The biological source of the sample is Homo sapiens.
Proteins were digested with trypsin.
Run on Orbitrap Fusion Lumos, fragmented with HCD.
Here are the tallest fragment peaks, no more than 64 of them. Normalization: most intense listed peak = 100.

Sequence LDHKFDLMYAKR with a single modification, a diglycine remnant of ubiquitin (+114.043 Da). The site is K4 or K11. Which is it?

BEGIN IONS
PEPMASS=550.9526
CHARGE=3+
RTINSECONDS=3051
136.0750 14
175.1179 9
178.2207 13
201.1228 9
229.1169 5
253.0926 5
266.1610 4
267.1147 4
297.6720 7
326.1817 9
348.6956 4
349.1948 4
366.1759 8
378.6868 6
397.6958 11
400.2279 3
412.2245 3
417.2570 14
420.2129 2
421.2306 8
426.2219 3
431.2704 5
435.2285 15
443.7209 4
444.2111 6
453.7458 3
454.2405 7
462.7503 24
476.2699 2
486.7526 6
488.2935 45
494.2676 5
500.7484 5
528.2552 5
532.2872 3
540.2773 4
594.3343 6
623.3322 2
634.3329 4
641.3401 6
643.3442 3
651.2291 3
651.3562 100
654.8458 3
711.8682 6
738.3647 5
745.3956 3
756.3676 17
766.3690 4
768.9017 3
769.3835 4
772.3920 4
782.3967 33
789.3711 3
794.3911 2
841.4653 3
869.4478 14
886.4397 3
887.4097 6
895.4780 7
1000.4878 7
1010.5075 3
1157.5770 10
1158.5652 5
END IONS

The modification must be on K11, not on K4, to fit y3 at 488.2935, y4 at 651.3562 and y5 at 782.3967. The peptide is LDHKFDLMYAK[GG]R, with the modification on K11.

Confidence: 99%
Peaks accounted for: 136.0750 Imm-Y, 175.1179 y1, 201.1228 a2, 229.1169 b2, 253.0926 int. DH, 266.1610 int. HK, 326.1817 y4 2+, 366.1759 b3, 378.6868 b6 2+, 400.2279 y2-NH3, 417.2570 y2, 426.2219 b7-H2O 2+, 435.2285 b7 2+, 488.2935 y3, 494.2676 b4, 500.7484 b8 2+, 528.2552 int. DHKF, 623.3322 b5-H2O, 634.3329 y4-NH3, 641.3401 b5, 643.3442 y9 2+, 651.3562 y4, 711.8682 y10 2+, 756.3676 b6, 769.3835 y11 2+, 782.3967 y5, 869.4478 b7, 895.4780 y6, 1000.4878 b8, 1010.5075 y7, 1157.5770 y8